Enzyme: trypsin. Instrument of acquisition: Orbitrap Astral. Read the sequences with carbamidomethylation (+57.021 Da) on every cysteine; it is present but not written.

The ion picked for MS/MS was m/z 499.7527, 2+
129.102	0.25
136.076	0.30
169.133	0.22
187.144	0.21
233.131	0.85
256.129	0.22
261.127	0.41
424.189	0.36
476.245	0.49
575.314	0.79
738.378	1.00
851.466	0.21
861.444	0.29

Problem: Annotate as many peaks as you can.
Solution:
476.25  y4
575.31  y5 +V
738.38  y6 +Y
851.47  y7 +L
261.13  b2 +M(+15.99)L
424.19  b3 +Y
233.13  a2
136.08  immonium Y

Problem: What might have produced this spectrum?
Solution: M(+15.99)LYVTAER, probability 99%

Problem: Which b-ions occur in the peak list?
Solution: b2 and b3.

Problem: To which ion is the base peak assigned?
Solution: Peak m/z 738.378 -> y6: the last 6 residues (YVTAER), charge 1+.